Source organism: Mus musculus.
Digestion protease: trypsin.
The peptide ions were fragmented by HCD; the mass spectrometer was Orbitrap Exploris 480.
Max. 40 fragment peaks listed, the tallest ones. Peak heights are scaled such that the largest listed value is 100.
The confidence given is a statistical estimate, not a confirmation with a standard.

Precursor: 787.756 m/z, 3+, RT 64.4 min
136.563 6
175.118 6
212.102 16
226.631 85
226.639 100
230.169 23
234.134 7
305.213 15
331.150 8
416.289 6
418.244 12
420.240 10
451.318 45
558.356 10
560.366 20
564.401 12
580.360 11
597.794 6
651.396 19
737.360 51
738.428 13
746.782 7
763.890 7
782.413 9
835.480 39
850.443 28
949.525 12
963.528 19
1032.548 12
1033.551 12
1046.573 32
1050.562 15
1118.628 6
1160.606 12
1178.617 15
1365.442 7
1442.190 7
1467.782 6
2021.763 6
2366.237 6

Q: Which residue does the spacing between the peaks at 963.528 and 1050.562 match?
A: The residue matching the gap of 87.034 is serine (S), residue mass 87.032.

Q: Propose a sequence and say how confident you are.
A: [TMTpro]-DTTDIISQHPNPSAEK[TMTpro] [almost certain]

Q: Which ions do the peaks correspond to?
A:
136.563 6 unknown
175.118 6 unknown
212.102 16 internal-PN
226.631 85 unknown
226.639 100 unknown
230.169 23 unknown
234.134 7 unknown
305.213 15 intact tag
331.150 8 unknown
416.289 6 unknown
418.244 12 y5++
420.240 10 b1
451.318 45 y1
558.356 10 unknown
560.366 20 unknown
564.401 12 unknown
580.360 11 y2
597.794 6 unknown
651.396 19 y3
737.360 51 b4
738.428 13 y4
746.782 7 unknown
763.890 7 b11++
782.413 9 unknown
835.480 39 y5
850.443 28 b5
949.525 12 y6
963.528 19 b6
1032.548 12 b7-H2O
1033.551 12 b7-H2O 13C
1046.573 32 y7
1050.562 15 b7
1118.628 6 unknown
1160.606 12 b8-H2O
1178.617 15 b8
1365.442 7 unknown
1442.190 7 unknown
1467.782 6 unknown
2021.763 6 unknown
2366.237 6 unknown

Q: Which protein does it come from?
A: TBC1 domain family member 2B (Tbc1d2b, Q3U0J8), residues 169 to 184.

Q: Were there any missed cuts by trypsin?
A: None present.

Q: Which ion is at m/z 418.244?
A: m/z 418.244 is identified as y5++, representing the last 5 residues (PSAEK), charge 2+.